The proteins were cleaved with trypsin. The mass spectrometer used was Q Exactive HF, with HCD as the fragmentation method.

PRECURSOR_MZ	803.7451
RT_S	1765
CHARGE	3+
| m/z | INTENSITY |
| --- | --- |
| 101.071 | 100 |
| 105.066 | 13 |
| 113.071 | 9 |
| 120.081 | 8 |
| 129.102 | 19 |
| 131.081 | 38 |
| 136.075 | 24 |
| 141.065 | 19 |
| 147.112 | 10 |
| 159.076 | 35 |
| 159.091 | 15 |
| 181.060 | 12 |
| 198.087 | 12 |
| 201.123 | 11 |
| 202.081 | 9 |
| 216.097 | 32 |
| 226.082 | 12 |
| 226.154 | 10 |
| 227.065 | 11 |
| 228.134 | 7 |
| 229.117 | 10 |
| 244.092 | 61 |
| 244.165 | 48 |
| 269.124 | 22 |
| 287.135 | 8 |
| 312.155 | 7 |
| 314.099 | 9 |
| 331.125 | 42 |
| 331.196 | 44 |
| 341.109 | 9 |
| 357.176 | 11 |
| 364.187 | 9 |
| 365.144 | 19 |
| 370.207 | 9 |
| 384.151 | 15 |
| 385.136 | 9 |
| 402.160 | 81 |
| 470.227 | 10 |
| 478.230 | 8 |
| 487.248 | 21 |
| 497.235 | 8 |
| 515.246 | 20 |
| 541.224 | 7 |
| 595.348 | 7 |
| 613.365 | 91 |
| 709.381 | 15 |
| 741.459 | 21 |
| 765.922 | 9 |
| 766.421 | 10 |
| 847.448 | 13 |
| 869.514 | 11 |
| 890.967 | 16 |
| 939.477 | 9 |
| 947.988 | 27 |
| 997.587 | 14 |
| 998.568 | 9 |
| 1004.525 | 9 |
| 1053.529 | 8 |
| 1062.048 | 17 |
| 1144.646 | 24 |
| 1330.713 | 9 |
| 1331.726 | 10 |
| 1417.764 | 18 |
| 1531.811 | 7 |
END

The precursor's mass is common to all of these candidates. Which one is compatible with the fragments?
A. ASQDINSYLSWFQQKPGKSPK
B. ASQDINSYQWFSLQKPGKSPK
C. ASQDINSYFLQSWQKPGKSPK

Candidate A.

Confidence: 99%
Assigned peaks: 101.07 Imm-Q | 613.37 y6 | 402.16 b4 | 244.09 int(QD) | 244.17 y2 | 331.20 y3 | 331.13 int(SQD) | 131.08 a2 | 159.08 b2 | 216.10 int(SQ) | 947.99 y16(2+) | 1144.65 y10 | 136.08 Imm-Y | 269.12 b3-H2O | 741.46 y7 | 487.25 a5 | 515.25 b5 | 129.10 y1-H2O | 365.14 int(NSY) | 141.07 b2-H2O | 1417.76 y12 | 1062.05 y18(2+) | 890.97 y15(2+) | 384.15 b4-H2O | 159.09 Imm-W | 709.38 y12(2+) | 997.59 y9 | 847.45 y14(2+) | 198.09 int(SQ-H2O) | 869.51 y8 | 357.18 int(QDI) | 201.12 int(LS) | 229.12 int(DI) | 1331.73 y11 isotope | 226.15 y2-H2O | 766.42 y13(2+) isotope | 147.11 y1 | 1330.71 y11 | 364.19 int(SYL) | 1004.53 y17(2+) | 939.48 y16-NH3(2+) | 385.14 b4-NH3 | 202.08 int(NS) | 765.92 y13(2+) | 370.21 int(PGKS) | 497.24 b5-H2O | 478.23 int(INSY) | 1053.53 y18-NH3(2+) | 120.08 Imm-F | 287.14 b3 | 228.13 int(IN) | 595.35 y6-H2O